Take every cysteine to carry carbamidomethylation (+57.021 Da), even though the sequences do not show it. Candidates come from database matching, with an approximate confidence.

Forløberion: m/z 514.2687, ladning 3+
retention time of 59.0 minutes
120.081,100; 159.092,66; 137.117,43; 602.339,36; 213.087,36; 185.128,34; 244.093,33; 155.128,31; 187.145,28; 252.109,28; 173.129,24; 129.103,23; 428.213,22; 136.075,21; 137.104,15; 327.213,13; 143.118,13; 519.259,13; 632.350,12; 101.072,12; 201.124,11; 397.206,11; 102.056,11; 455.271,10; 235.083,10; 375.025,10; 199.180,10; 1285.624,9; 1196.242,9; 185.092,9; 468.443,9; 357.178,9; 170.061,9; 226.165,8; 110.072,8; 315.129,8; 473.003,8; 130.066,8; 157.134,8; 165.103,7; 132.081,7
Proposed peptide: LANELPDWFQTAK[Label:13C(6)15N(2)]
Chance of being right: 99%
Close rivals: -
Modifications: a heavy SILAC label on K13 | Chemical formula: C65[13C]6H105N15[15N]2O21 | Theoretical neutral mass: 1539.7813 Da | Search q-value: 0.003 | Source protein: Tight junction protein 2 (TJP2, Q9UDY2)
Annotation: 120.081 (immonium F), 159.092 (immonium W), 137.117 (y1-H2O), 602.339 (y5), 213.087 (int. PD), 185.128 (b2), 244.093 (int. NE), 155.128 (y1), 428.213 (b4), 327.213 (y3), 101.072 (immonium Q), 102.056 (immonium E), 455.271 (y4), 185.092 (int. PD-CO), 357.178 (int. NEL), 226.165 (y2), 315.129 (int. ANE), 157.134 (a2)

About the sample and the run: The enzyme used for digestion was trypsin. How were the spectra acquired? On Q Exactive, using HCD.